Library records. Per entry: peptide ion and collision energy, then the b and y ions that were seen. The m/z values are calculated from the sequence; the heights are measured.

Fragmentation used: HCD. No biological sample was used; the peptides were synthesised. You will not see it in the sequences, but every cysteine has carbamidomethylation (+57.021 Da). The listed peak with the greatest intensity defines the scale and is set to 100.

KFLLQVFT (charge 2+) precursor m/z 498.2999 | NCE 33
[120.066,82] y1
[251.673,1] b4²⁺
[267.134,70] y2
[276.171,7] b2
[315.702,22] b5²⁺
[366.202,2] y3
[389.255,20] b3
[502.339,35] b4
[630.397,69] b5
[729.466,100] b6
[876.534,12] b7

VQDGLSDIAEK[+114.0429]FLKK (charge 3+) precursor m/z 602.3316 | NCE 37
[147.113,28] y1
[228.134,37] b2
[275.208,32] y2
[343.161,7] b3
[388.292,18] y3
[400.183,3] b4
[453.774,2] y6²⁺
[489.293,15] y7²⁺
[535.360,32] y4
[545.835,19] y8²⁺
[603.348,10] y9²⁺
[646.864,49] y10²⁺
[715.326,3] b7
[731.917,12] y12²⁺
[777.498,36] y5
[789.430,16] y13²⁺
[906.541,42] y6
[977.578,100] y7
[1090.662,27] y8
[1205.689,25] y9
[1292.721,39] y10
[1462.826,3] y12

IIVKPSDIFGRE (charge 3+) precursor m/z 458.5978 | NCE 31
[227.175,18] b2
[254.629,6] y4²⁺
[304.162,3] y2
[326.244,3] b3
[361.183,28] y3
[377.229,1] b7²⁺
[460.727,36] y8²⁺
[508.251,55] y4
[524.775,32] y9²⁺
[574.309,9] y10²⁺
[621.336,12] y5
[630.851,12] y11²⁺
[736.362,6] y6
[753.451,16] b7
[823.394,8] y7
[866.535,3] b8
[920.447,100] y8
[1048.542,4] y9

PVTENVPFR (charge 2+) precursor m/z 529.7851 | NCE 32
[175.119,6] y1
[197.128,28] b2
[298.176,7] b3
[419.240,16] y3
[427.219,2] b4
[518.309,5] y4
[541.262,3] b5
[632.352,13] y5
[640.330,2] b6
[761.394,15] y6
[862.442,100] y7
[961.510,22] y8

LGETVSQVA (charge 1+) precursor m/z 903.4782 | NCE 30
[171.113,27] b2
[189.123,19] y2
[300.155,100] b3
[317.182,24] y3
[401.203,92] b4
[404.214,30] y4
[500.271,90] b5
[503.282,6] y5
[587.304,30] b6
[604.330,41] y6
[715.362,75] b7
[733.373,5] y7
[814.430,56] b8

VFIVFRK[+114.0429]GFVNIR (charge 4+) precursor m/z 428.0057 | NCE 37
[175.119,27] y1
[247.144,8] b2
[288.203,11] y2
[360.228,2] b3
[402.246,20] y3
[501.314,11] y4
[552.325,8] y8²⁺
[625.859,51] y9²⁺
[648.383,7] y5
[675.394,100] y10²⁺
[705.404,17] y6
[731.936,17] y11²⁺
[947.542,11] y7

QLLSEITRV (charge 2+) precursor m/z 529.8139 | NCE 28
[118.086,2] y1
[242.150,21] b2
[274.187,5] y2
[352.701,3] y6²⁺
[355.234,10] b3
[375.235,17] y3
[409.243,5] y7²⁺
[471.274,16] b8²⁺
[488.319,33] y4
[617.362,32] y5
[704.394,100] y6
[817.478,96] y7
[930.562,8] y8

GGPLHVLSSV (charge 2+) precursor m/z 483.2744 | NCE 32
[118.086,31] y1
[205.118,51] y2
[212.103,6] b3
[231.627,33] b5²⁺
[281.161,62] b6²⁺
[292.150,12] y3
[325.187,7] b4
[337.703,24] b7²⁺
[381.219,15] b8²⁺
[405.234,4] y4
[424.735,6] b9²⁺
[462.246,100] b5
[561.314,58] b6
[641.362,4] y6
[674.398,31] b7
[761.430,16] b8
[848.462,10] b9